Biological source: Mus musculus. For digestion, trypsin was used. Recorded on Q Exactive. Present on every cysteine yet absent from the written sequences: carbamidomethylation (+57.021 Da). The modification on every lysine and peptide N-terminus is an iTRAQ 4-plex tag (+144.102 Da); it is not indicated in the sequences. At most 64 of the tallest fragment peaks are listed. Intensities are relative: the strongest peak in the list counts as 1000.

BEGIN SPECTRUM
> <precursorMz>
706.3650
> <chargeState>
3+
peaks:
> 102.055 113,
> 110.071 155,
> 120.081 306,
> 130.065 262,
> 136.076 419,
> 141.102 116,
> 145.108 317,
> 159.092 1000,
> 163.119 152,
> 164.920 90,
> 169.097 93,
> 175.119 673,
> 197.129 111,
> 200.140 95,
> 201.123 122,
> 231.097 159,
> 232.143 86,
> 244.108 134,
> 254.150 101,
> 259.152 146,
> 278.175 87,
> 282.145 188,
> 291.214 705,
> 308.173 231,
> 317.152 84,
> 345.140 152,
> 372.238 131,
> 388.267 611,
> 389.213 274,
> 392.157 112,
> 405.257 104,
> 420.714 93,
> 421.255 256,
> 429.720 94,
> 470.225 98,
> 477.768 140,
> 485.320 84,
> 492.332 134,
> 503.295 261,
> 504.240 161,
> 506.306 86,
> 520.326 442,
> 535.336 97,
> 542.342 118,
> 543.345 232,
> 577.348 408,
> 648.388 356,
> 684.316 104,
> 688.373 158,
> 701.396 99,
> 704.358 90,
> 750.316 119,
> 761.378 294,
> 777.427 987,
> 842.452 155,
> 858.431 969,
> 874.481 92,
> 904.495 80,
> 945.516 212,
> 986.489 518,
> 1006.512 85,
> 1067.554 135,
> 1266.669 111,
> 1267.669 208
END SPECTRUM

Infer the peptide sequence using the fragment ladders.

The precursor at m/z 706.3650, charge 3+, has a neutral mass of 2116.073 Da.

y series, reading in from the C-terminus, initial value water plus a proton (19.018):
y1 175.119: +156.101 = R
y3 389.213: +214.094 = possibly D + V
y4 504.240: +115.027 = D
y6 704.358: +200.118 = possibly L/I + S, or T + V
y7 761.378: +57.020 = G
y8 858.431: +97.053 = P
y ion 986.489: +128.058 = possibly Q, or A + G
Interval from the last y ion to the full peptide (MH+): 1130.59 = a stretch of undetermined residues

Beginning at a proton (1.007), read the b ions from the N-terminus:
b1 308.173: +307.166 = Y with the terminal +144.10
b2 421.255: +113.082 = L/I
b3 520.326: +99.071 = V
b4 577.348: +57.022 = G
b5 648.388: +71.040 = A
b6 777.427: +129.039 = E
b7 874.481: +97.054 = P
b8 945.516: +71.035 = A

Given the precursor mass, the b ion at 945.516 and the y ion at 986.489 break bonds that are 186.08 apart: W

These singly charged ions give only part of the sequence: YLVGAEPAW{128.058}PG{200.118}D{214.094}R. L is written for L/I.

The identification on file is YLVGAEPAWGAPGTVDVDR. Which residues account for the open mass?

128.058: GA, 128.059 by calculation
200.118: TV, 200.116 by calculation
214.094: VD, 214.095 by calculation
Peptide mass: 2116.071 Da (calculated).

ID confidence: firm, 99%
Peak annotations:
mz,ion
102.055,immonium E
136.076,immonium Y
141.102,int PA-CO
145.108,tag ion
159.092,immonium W
169.097,int PA
175.119,y1
201.123,int TV
244.108,y4-NH3^2
308.173,b1
389.213,y3
420.714,y8-H2O^2
421.255,b2
429.720,y8^2
470.225,int PGTVD
492.332,a3
504.240,y4
520.326,b3
577.348,b4
648.388,b5
704.358,y6
761.378,y7
777.427,b6
858.431,y8
874.481,b7
945.516,b8
986.489,y10